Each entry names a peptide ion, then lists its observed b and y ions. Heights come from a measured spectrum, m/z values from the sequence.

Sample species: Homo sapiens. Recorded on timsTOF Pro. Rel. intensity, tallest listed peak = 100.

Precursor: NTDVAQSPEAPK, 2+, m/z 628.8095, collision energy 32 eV
* 216.098 | 57 (b(2))
* 244.166 | 54 (y(2))
* 331.125 | 87 (b(3))
* 430.193 | 22 (b(4))
* 501.230 | 78 (b(5))
* 541.298 | 55 (y(5))
* 628.330 | 49 (y(6))
* 629.289 | 36 (b(6))
* 756.389 | 45 (y(7))
* 827.426 | 84 (y(8))
* 926.494 | 77 (y(9))
* 1041.521 | 100 (y(10))

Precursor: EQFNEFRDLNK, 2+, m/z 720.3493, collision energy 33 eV
* 258.108 | 51 (b(2))
* 374.240 | 79 (y(3))
* 405.177 | 68 (b(3))
* 489.267 | 68 (y(4))
* 519.220 | 100 (b(4))
* 645.368 | 68 (y(5))
* 792.436 | 31 (y(6))
* 921.479 | 91 (y(7))
* 951.432 | 12 (b(7))
* 1035.522 | 28 (y(8))
* 1066.459 | 43 (b(8))
* 1179.543 | 48 (b(9))
* 1182.590 | 97 (y(9))
* 1293.586 | 44 (b(10))

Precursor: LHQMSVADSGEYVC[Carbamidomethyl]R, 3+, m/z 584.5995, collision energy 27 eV
* 251.150 | 16 (b(2))
* 299.144 | 45 (y(4)++)
* 335.150 | 79 (y(2))
* 348.679 | 62 (b(6)++)
* 379.209 | 19 (b(3))
* 434.218 | 54 (y(3))
* 485.227 | 38 (b(9)++)
* 510.249 | 28 (b(4))
* 513.737 | 33 (b(10)++)
* 578.259 | 25 (y(10)++)
* 597.281 | 100 (y(4))
* 696.350 | 50 (b(6))
* 709.324 | 31 (b(13)++)
* 726.324 | 34 (y(5))
* 767.387 | 16 (b(7))
* 783.345 | 40 (y(6))
* 870.377 | 7 (y(7))
* 882.414 | 26 (b(8))
* 969.446 | 7 (b(9))
* 985.404 | 13 (y(8))
* 1026.467 | 33 (b(10))
* 1056.442 | 21 (y(9))
* 1155.510 | 21 (y(10))
* 1318.573 | 31 (b(12))

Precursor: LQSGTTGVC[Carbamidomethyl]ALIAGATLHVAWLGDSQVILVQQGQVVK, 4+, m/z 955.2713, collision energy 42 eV
* 242.150 | 100 (b(2))
* 345.250 | 49 (y(3))
* 386.203 | 43 (b(4))
* 473.308 | 36 (y(4))
* 530.330 | 85 (y(5))
* 556.345 | 85 (y(10)++)
* 658.388 | 94 (y(6))
* 744.389 | 46 (b(8))
* 786.447 | 79 (y(7))
* 885.515 | 60 (y(8))
* 925.993 | 35 (b(19)++)
* 961.512 | 28 (b(20)++)
* 998.599 | 31 (y(9))
* 1054.552 | 67 (b(21)++)
* 1111.094 | 31 (b(22)++)
* 1111.683 | 12 (y(10))
* 1209.679 | 64 (y(22)++)
* 1210.752 | 50 (y(11))
* 1240.634 | 79 (b(25)++)
* 1272.662 | 68 (b(13))
* 1304.663 | 76 (b(26)++)
* 1354.197 | 54 (b(27)++)
* 1410.739 | 60 (b(28)++)

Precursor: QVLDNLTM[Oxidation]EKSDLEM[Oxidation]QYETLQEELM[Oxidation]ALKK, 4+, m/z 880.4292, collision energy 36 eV
* 341.218 | 100 (b(3))
* 388.292 | 65 (y(3))
* 459.329 | 91 (y(4))
* 489.270 | 39 (y(8)++)
* 553.300 | 70 (y(9)++)
* 609.842 | 63 (y(10)++)
* 660.366 | 85 (y(11)++)
* 724.887 | 50 (y(12)++)
* 977.534 | 93 (y(8))
* 1060.498 | 78 (b(9))
* 1065.029 | 56 (y(17)++)
* 1105.592 | 37 (y(9))
* 1122.542 | 93 (y(18)++)
* 1166.058 | 46 (y(19)++)
* 1448.766 | 20 (y(12))
* 1611.830 | 19 (y(13))

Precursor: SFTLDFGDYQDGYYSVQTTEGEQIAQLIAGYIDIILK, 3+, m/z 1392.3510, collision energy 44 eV
* 260.197 | 78 (y(2))
* 373.281 | 87 (y(3))
* 486.365 | 47 (y(4))
* 601.392 | 34 (y(5))
* 714.476 | 49 (y(6))
* 768.356 | 21 (b(7))
* 877.539 | 25 (y(7))
* 929.538 | 72 (y(17)++)
* 934.561 | 100 (y(8))
* 1005.598 | 43 (y(9))
* 1118.682 | 21 (y(10))
* 1174.505 | 42 (b(10))
* 1252.186 | 54 (y(23)++)
* 1509.617 | 56 (b(13))
* 1543.946 | 10 (y(14))

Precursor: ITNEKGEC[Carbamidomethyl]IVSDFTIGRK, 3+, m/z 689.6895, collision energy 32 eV
* 360.235 | 64 (y(3))
* 361.221 | 39 (y(6)++)
* 462.251 | 100 (y(8)++)
* 473.319 | 38 (y(4))
* 511.785 | 20 (y(9)++)
* 523.253 | 66 (b(9)++)
* 574.367 | 16 (y(5))
* 616.303 | 36 (b(11)++)
* 643.341 | 62 (b(6))
* 772.384 | 36 (b(7))
* 805.422 | 20 (y(14)++)
* 836.462 | 16 (y(7))
* 923.495 | 38 (y(8))
* 926.965 | 93 (y(16)++)
* 932.414 | 36 (b(8))
* 977.489 | 20 (y(17)++)
* 1045.498 | 38 (b(9))
* 1135.647 | 32 (y(10))
* 1144.567 | 16 (b(10))

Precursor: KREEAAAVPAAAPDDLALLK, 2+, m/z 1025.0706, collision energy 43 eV
* 373.281 | 10 (y(3))
* 414.246 | 35 (b(3))
* 557.402 | 40 (y(5))
* 672.429 | 8 (y(6))
* 685.363 | 33 (b(6))
* 756.400 | 38 (b(7))
* 855.468 | 25 (b(8))
* 1026.583 | 100 (y(10))
* 1094.595 | 21 (b(11))
* 1165.632 | 34 (b(12))
* 1194.673 | 8 (y(12))
* 1492.739 | 8 (b(15))
* 1506.853 | 29 (y(16))

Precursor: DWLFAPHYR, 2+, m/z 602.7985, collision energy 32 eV
* 302.114 | 100 (b(2))
* 338.182 | 21 (y(2))
* 415.198 | 66 (b(3))
* 475.241 | 57 (y(3))
* 562.266 | 53 (b(4))
* 572.294 | 99 (y(4))
* 643.331 | 81 (y(5))
* 790.399 | 41 (y(6))
* 903.484 | 60 (y(7))